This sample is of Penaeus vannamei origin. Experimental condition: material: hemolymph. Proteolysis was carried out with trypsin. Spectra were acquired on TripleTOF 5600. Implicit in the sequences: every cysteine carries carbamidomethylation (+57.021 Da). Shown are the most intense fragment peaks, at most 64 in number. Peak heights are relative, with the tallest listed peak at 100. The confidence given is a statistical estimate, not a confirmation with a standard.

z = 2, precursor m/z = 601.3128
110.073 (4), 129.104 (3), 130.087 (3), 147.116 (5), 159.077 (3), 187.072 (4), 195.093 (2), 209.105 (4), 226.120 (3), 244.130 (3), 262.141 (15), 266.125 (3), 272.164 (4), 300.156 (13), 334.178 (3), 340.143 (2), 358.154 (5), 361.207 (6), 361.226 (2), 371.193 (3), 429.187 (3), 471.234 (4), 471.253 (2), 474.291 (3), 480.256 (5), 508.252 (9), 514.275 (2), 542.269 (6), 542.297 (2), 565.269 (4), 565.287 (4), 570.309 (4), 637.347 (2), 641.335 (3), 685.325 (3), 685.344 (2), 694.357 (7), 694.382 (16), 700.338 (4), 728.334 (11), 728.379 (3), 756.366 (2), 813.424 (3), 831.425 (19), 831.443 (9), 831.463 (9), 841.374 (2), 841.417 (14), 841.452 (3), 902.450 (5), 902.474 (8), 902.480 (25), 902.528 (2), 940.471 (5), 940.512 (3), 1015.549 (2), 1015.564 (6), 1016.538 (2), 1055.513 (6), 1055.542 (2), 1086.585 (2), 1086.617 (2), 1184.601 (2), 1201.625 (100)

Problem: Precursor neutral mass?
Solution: By the relation M = (m/z − 1.00728) × 2, M is 1200.611 Da.

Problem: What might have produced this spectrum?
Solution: DAIAHGYIVDK
Estimated probability: 0.99

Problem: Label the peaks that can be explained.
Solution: 147.116 y1 +K, 262.141 y2 +D, 361.207 y3 +V, 474.291 y4 +I, 637.347 y5 +Y, 694.382 y6 +G, 831.443 y7 +H, 902.474 y8 +A, 1015.564 y9 +I, 1086.585 y10 +A, 187.072 b2 +DA, 300.156 b3 +I, 371.193 b4 +A, 508.252 b5 +H, 565.269 b6 +G, 728.334 b7 +Y, 841.417 b8 +I, 940.471 b9 +V, 1055.513 b10 +D, 130.087 y1-NH3, 244.130 y2-H2O, 813.424 y7-H2O, 159.077 a2, 272.164 a3, 480.256 a5, 700.338 a7, 1201.625 precursor, 266.125 internal-AHG, 334.178 internal-GYI, 358.154 internal-HGY, 429.187 internal-AHGY, 471.234 internal-HGYI, 110.073 imm H

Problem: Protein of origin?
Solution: Hemocyanin subunit L1 (A0A059TGC6), residues 321 to 331 (other genes whose proteins hold it: 8).

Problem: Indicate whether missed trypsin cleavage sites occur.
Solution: No site was missed.

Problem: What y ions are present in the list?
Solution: y1, y2, y3, y4, y5, y6, y7, y8, y9 and y10.